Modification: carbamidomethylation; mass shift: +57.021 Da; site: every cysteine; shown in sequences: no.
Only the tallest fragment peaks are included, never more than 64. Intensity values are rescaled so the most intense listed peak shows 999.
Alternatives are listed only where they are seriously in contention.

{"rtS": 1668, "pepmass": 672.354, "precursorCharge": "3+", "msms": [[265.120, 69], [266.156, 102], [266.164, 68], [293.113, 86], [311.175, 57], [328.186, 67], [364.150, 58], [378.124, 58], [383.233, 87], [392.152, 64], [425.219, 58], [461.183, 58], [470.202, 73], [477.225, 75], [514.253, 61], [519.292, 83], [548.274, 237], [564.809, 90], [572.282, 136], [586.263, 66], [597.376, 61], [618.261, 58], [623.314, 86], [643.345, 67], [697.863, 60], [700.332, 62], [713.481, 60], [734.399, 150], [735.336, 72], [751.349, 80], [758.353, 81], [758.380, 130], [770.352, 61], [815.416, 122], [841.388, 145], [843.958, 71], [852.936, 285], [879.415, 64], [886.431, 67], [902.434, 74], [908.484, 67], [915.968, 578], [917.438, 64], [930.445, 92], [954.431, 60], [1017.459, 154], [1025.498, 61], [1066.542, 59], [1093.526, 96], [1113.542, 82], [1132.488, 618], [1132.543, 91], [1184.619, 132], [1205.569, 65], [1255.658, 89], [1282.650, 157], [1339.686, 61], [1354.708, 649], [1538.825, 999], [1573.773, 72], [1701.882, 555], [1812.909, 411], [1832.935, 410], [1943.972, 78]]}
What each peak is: 383.233 [y3 +VHK], 597.376 [y5 +TL], 1354.708 [y12], 734.399 [y13^2+ +I], 1538.825 [y14 +A], 1701.882 [y15 +Y], 915.968 [y16^2+ +E], 548.274 [b5], 519.292 [y9-NH3^2+], 1812.909 [y16-H2O], 643.345 [b6-H2O], 265.120 [internal EY-CO], 293.113 [internal EY], 364.150 [internal EYA]
Match: AIEYAIANDRDSVTLVHK 90%
Modified residues: none | Chemical formula: C88H143N25O29 | Monoisotopic mass: 2014.0484 Da | Bond coverage: 7 of 17 | Protein match: Isocitrate dehydrogenase [NADP] (icd, P08200) | Position in protein: 213-230 | Precursor neutral mass: 2014.040 Da

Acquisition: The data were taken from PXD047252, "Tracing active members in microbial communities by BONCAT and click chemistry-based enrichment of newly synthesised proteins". Organisms in this study: Saccharomyces cerevisiae and Escherichia coli str. K-12 substr. W3110. Conditions of this sample: extract: newly synthesised protein eluate (amino acid-blocked streptavidin beads). The protease used was trypsin. MS used: Bruker Daltonics timsTOF series.